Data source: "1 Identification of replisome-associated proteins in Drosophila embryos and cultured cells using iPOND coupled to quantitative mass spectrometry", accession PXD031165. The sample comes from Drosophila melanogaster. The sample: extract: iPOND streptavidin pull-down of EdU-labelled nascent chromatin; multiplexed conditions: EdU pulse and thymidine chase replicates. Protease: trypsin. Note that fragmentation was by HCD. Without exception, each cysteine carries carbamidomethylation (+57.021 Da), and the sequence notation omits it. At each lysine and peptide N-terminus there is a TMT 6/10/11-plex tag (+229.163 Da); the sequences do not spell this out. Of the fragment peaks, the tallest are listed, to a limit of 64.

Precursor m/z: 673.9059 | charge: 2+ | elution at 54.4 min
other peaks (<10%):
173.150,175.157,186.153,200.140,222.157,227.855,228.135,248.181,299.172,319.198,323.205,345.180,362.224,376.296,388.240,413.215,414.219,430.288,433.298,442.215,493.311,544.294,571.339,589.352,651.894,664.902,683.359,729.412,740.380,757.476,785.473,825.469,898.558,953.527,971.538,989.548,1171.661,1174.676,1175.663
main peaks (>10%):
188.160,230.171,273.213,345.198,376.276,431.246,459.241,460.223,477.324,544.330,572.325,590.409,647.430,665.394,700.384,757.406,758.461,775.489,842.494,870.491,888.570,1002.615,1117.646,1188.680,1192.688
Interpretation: DNIQGITK - high, 99%
Elemental formula: C53[13C]8H105N13[15N]2O18
Calculated monoisotopic mass: 1345.7971 Da
Mass error: +0.1 ppm
Explained intensity: 75%
Cleavages seen: 7 of 7
Source protein: Histone H4 (His4, P84040)
Species: Drosophila melanogaster
Explained peaks:
376.276,y1
477.324,y2
590.409,y3
647.430,y4
775.489,y5
888.570,y6
1002.615,y7
345.198,b1
459.241,b2
572.325,b3
700.384,b4
757.406,b5
870.491,b6
971.538,b7
757.476,y5-18
758.461,y5-17
442.215,b2-17
683.359,b4-17
740.380,b5-17
953.527,b7-18
431.246,a2
544.330,a3
729.412,a5
842.494,a6
664.902,precursor-18^2+
665.394,precursor-17^2+
200.140,internal-NI-28
228.135,internal-NI
299.172,internal-IQG
413.215,internal-NIQG
230.171,cleaved tag